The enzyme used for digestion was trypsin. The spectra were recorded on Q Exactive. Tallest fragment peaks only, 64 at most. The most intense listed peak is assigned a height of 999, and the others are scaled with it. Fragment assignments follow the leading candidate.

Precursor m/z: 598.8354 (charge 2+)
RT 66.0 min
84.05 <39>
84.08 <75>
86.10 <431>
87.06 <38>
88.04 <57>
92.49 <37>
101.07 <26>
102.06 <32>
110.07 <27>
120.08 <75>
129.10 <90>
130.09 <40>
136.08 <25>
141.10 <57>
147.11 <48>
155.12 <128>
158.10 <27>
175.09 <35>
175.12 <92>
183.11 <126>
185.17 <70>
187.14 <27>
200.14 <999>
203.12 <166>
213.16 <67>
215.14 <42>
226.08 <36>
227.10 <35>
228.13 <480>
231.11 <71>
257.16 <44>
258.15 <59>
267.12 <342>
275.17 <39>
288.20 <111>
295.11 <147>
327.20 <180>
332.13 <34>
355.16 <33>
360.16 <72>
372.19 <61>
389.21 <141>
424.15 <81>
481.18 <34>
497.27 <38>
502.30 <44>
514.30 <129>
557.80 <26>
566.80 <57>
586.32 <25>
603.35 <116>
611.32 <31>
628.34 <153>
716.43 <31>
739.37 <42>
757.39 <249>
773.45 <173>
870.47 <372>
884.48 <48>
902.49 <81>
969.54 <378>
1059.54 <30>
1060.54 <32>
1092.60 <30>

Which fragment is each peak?
175.12 y1 +R, 288.20 y2 +I, 514.30 y4 +PE, 628.34 y5 +N, 757.39 y6 +E, 870.47 y7 +L, 969.54 y8 +V, 228.13 b2 +NI, 327.20 b3 +V, 497.27 y4-NH3, 611.32 y5-NH3, 739.37 y6-H2O, 87.06 a1, 200.14 a2, 185.17 internal IV-CO, 213.16 internal IV, 227.10 internal PE, 84.05 imm E-H2O, 86.10 imm L/I, 102.06 imm E

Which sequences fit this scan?
1. NIVLENPEIR (confidence 99%)
Probably mixed in: M[Oxidation]FEGLTLNQK, charge 2, m/z 598.80; its peaks: 147.11 y1, 275.17 y2, 295.11 b2, 389.21 y3, 424.15 b3, 481.18 b4, 502.30 y4, 603.35 y5, 716.43 y6, 773.45 y7, 902.49 y8